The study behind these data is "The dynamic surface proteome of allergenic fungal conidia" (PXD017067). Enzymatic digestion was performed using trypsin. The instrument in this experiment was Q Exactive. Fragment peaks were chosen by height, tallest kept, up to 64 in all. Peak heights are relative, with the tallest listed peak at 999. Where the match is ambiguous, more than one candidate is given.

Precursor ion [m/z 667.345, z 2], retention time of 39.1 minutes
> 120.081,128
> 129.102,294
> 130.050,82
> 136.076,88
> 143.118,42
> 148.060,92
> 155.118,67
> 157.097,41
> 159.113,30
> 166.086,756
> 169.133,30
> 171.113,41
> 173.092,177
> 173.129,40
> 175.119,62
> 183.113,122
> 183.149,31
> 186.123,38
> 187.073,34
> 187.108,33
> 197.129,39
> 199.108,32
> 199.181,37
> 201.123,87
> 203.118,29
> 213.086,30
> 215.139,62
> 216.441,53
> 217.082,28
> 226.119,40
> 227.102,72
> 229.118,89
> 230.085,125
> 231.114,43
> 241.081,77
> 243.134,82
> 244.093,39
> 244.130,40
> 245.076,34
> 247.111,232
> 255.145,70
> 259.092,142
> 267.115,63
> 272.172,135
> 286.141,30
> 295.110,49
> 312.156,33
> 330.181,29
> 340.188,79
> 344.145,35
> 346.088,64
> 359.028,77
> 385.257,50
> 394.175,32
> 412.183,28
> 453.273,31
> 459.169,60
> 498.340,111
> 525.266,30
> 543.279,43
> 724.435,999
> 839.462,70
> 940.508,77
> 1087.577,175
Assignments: 175.12 y1, 272.17 y2, 385.26 y3, 498.34 y4, 724.44 y6, 839.46 y7, 940.51 y8, 1087.58 y9, 247.11 b2, 255.15 y2-NH3, 183.11 b2-CH4SO, 330.18 b3-CH4SO, 340.19 int PEL, 453.27 int PELL, 120.08 Imm-F
Proposed sequence: VM[Oxidation]FTDPELLPR
Conf.: 99%
Next best: none
Modified residues: oxidation on M2
Monoisotopic mass: 1332.6748 Da
Explained intensity: 39%
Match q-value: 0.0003
Observed mass: 1332.675 Da
Residues whose order the peaks leave open: V1-M2, P6-E7